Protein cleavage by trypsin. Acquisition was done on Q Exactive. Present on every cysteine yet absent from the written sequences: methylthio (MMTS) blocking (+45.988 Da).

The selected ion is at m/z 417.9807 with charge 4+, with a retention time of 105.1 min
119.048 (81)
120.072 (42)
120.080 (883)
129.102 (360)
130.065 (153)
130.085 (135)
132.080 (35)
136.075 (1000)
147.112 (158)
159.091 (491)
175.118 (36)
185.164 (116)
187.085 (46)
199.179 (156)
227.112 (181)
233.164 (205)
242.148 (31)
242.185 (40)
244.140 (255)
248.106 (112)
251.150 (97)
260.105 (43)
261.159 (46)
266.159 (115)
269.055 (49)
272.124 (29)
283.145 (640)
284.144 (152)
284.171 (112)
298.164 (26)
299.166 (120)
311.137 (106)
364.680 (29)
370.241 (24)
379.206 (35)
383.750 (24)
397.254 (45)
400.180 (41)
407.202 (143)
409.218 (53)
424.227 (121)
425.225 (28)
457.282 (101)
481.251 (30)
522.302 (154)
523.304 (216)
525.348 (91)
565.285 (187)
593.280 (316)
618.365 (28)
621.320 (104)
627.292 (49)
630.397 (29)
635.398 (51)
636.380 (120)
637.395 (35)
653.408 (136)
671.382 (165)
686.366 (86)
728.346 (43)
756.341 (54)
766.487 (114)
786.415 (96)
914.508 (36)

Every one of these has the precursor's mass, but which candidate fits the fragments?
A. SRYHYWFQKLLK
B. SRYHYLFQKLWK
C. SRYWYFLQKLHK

Option C.

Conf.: firm
Peaks accounted for:
- 120.080: immonium F
- 129.102: y1-H2O
- 130.085: y1-NH3
- 136.075: immonium Y
- 147.112: y1
- 159.091: immonium W
- 227.112: b2-NH3
- 233.164: int(FL-CO)
- 242.148: int(LQ)
- 242.185: int(KL)
- 244.140: b2
- 251.150: int(LH)
- 261.159: int(FL)
- 266.159: y2-H2O
- 283.145: int(YF-CO)
- 284.171: y2
- 311.137: int(YF)
- 370.241: int(LQK)
- 379.206: a3
- 383.750: y6^2
- 397.254: y3
- 407.202: b3
- 457.282: y7^2
- 525.348: y4
- 565.285: a4
- 593.280: b4
- 636.380: y5-NH3
- 653.408: y5
- 728.346: a5
- 756.341: b5
- 766.487: y6